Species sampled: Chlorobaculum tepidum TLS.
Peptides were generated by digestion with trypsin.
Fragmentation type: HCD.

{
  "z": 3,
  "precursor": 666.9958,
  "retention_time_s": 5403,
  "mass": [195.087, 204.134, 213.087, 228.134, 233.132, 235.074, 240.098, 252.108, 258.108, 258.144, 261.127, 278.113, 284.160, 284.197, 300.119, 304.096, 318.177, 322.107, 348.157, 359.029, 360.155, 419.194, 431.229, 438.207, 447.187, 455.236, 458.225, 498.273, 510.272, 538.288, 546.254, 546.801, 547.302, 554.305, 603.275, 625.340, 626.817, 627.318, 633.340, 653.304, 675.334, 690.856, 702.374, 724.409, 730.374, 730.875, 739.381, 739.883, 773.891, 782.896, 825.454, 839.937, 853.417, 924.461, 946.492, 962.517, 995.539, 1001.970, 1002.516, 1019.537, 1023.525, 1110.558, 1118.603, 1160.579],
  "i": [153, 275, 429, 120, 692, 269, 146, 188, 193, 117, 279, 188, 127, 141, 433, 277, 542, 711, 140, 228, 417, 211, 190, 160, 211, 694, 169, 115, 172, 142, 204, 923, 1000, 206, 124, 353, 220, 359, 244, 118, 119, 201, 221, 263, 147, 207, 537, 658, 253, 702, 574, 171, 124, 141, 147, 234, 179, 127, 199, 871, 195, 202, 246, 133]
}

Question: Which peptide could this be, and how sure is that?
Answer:
  SSM[Oxidation]ISPDFVGHTVAVHNGK: 0.99

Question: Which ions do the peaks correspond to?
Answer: 195.087 is GH internal; 204.134 is y2; 213.087 is PD internal; 233.132 is M[Oxidation]I-CO internal; 235.074 is SM[Oxidation] internal; 252.108 is HN internal; 258.108 is b3-CH4SO; 261.127 is M[Oxidation]I internal; 300.119 is SPD internal; 304.096 is b3-H2O; 318.177 is y3; 322.107 is b3; 348.157 is SM[Oxidation]I internal; 360.155 is PDF internal; 419.194 is DFVG internal; 438.207 is y4-NH3; 447.187 is SPDF internal; 455.236 is y4; 458.225 is b5-CH4SO; 510.272 is y10^2+; 554.305 is y5; 625.340 is y6; 633.340 is y12^2+; 653.304 is PDFVGH internal; 690.856 is y13^2+; 724.409 is y7; 730.374 is y14-H2O^2+; 730.875 is y14-H2O^2+ iso1; 739.381 is y14^2+; 739.883 is y14^2+ iso1; 773.891 is y15-H2O^2+; 782.896 is y15^2+; 825.454 is y8; 962.517 is y9; 1002.516 is y10-NH3; 1019.537 is y10; 1118.603 is y11